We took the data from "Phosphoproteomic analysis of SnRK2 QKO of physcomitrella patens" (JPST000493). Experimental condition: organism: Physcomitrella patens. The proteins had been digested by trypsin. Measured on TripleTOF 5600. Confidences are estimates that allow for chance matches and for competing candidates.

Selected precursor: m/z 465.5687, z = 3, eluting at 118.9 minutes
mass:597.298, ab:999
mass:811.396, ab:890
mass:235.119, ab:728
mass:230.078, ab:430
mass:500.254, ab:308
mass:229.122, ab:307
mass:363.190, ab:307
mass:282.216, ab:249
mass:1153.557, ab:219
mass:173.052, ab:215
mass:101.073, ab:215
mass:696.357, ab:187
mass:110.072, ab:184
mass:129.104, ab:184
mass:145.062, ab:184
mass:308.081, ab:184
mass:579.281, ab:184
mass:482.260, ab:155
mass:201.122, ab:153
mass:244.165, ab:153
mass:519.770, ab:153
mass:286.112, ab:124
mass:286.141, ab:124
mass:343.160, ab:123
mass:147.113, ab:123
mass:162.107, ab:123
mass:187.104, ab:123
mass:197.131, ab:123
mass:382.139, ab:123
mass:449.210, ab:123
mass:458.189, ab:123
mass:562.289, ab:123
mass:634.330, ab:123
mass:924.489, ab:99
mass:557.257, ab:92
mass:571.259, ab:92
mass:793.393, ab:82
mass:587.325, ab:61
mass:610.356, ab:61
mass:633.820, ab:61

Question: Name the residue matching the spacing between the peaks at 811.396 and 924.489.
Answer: For a gap of 113.093, the match is leucine or isoleucine (L/I), with residue mass 113.084.

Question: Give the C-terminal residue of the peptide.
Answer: That is lysine (K).

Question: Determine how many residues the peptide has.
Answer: Length: 14 residues.

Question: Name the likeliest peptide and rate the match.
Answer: GALDGGLDVPHSEK (confidence 99%)

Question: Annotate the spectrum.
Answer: 147.113 = y(1)+, 363.190 = y(3)+, 500.254 = y(4)+, 597.298 = y(5)+, 696.357 = y(6)+, 811.396 = y(7)+, 924.489 = y(8)+, 519.770 = y(10)++, 1153.557 = y(11)+, 633.820 = y(12)++, 129.104 = y(1)-H2O+, 579.281 = y(5)-H2O+, 793.393 = y(7)-H2O+, 482.260 = y(9)-H2O++, 101.073 = a(2)+, 197.131 = int(VP), 230.078 = int(DGG), 235.119 = int(PH), 286.141 = int(LDG), 343.160 = int(LDGG), 110.072 = imm. H

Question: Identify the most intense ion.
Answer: That peak, m/z 597.298, is y(5)+: the last 5 residues (PHSEK), charge 1+.

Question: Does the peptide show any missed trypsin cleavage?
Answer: Missed sites: 0.

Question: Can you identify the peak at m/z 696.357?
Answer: The peak at m/z 696.357 is assigned to y(6)+, which represents the last 6 residues (VPHSEK), charge 1+.

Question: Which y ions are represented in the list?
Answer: y1, y3, y4, y5, y6, y7, y8, y10, y11 and y12.